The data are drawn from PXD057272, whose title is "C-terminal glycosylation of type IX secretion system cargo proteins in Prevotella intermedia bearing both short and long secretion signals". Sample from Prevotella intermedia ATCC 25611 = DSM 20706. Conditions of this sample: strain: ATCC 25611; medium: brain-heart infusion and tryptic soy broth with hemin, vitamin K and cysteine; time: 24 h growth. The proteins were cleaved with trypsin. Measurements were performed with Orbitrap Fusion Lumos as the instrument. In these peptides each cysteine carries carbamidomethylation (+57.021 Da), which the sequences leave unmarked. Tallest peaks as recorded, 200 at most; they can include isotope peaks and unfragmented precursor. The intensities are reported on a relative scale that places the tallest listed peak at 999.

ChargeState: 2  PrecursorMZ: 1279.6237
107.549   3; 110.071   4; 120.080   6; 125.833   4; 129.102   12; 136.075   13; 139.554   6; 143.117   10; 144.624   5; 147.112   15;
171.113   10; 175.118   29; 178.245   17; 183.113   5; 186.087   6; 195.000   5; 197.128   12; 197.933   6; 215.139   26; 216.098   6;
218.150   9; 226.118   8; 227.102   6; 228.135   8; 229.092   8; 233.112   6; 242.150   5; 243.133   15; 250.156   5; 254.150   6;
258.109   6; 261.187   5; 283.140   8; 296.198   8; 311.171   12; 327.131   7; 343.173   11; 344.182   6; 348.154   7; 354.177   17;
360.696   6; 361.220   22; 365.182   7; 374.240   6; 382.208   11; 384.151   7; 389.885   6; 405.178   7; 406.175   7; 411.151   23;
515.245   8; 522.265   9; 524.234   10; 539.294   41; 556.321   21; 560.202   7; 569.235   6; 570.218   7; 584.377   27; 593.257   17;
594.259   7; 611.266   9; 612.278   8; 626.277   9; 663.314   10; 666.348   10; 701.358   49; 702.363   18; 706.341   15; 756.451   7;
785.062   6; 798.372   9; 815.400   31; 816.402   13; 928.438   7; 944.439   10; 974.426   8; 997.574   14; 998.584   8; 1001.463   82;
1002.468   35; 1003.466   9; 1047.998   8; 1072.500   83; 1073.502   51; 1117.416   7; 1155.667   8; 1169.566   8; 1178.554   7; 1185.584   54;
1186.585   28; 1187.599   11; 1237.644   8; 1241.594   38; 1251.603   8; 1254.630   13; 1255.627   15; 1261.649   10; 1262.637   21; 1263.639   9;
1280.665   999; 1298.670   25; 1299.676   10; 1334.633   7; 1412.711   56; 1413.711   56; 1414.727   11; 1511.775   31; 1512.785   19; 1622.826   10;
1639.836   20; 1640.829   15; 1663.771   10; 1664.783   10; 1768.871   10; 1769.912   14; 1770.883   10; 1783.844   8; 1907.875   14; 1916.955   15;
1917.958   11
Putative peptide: VE(+14.02)TNGGAFEQVNLLAGENPNESVR (prob. 90%)
Mods: methylation on E2
Molecular formula: C108H172N32O40
Theoretical neutral mass: 2557.2409 Da
Share of listed intensity explained: 33%
Bonds covered: 16 of 23
Precursor neutral mass: 2557.233 Da
Order taken from the database: V1-E2, N4-G5, G6-F8, P19-E21, S22-V23
Ion assignments: {"120.080": "F immonium", "175.118": "y1", "186.087": "int(GGA)", "215.139": "a2", "216.098": "int(TN)", "228.135": "int(QV)", "229.092": "int(NGG)", "242.150": "int(LAG)", "243.133": "b2", "258.109": "int(EQ)", "344.182": "b3", "348.154": "int(AFE)", "361.220": "y3", "405.178": "int(FEQ)", "515.245": "b5", "626.277": "b7-NH3", "701.358": "y6", "702.363": "y6 M+1", "798.372": "y7-NH3", "815.400": "y7", "816.402": "y7 M+1", "944.439": "y8", "1001.463": "y9", "1002.468": "y9 M+1", "1003.466": "y9 M+2", "1072.500": "y10", "1073.502": "y10 M+1", "1185.584": "y11", "1186.585": "y11 M+1", "1298.670": "y12", "1299.676": "y12 M+1", "1412.711": "y13", "1413.711": "y13 M+1", "1511.775": "y14", "1512.785": "y14 M+1", "1622.826": "y15-NH3", "1639.836": "y15", "1640.829": "y15 M+1", "1768.871": "y16"}